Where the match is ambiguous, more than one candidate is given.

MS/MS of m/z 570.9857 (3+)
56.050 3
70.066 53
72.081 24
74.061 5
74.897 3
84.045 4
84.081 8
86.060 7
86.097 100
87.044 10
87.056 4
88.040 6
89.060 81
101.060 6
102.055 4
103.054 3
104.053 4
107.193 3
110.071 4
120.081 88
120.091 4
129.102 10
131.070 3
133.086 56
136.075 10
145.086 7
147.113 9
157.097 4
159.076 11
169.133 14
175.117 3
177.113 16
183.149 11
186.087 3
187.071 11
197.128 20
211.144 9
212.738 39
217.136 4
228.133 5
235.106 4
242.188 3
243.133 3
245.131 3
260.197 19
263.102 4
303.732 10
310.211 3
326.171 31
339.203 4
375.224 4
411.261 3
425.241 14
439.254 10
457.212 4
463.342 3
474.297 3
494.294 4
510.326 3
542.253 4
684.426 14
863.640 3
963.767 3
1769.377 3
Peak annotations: {"immonium P": 70.066, "immonium V": 72.081, "y1 2+": 74.061, "immonium K-NH3": 84.081, "immonium L/I": 86.097, "immonium N": 87.056, "a1": 88.040, "immonium F": 120.081, "y1-H2O": 129.102, "y1": 147.113, "a2": 159.076, "internal PL-CO": 183.149, "internal NA": 186.087, "b2": 187.071, "internal PL": 211.144, "internal LN": 228.133, "y2-H2O": 242.188, "y2": 260.197, "internal PLV": 310.211, "internal AGPL": 339.203, "y3": 375.224, "internal PLVD": 425.241, "y4": 474.297, "b6": 542.253, "y6": 684.426}
ID: DALNAGPLAGFPLVDLK
Posterior probability: 90%
Other possibilities: none close
PTMs: none | Elemental formula: C79H127N19O23 | Calculated mass: 1709.9352 Da | Explained intensity: 52% | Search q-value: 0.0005 | Source protein: Elongation factor G (fusA, A0A3F3HA15) | Organism: Fructobacillus tropaeoli | Precursor neutral mass: 1709.935 Da | Stretches of unproven order: D1-A2, L3-G6, P7-F11, P12-L13

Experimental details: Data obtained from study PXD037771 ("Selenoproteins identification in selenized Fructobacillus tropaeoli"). The analysed material came from Fructobacillus tropaeoli. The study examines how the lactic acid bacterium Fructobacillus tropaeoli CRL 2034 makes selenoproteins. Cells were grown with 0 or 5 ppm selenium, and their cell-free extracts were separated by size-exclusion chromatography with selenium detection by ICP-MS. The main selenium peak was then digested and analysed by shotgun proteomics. Conditions of this sample: strain: CRL 2034; material: cell-free extract; medium: MRSf; time: 24 h growth; extract: size-exclusion chromatography selenium peak fraction, trypsin digest. The sample was digested using trypsin. MS2 spectra: HCD, acquired on Q Exactive HF.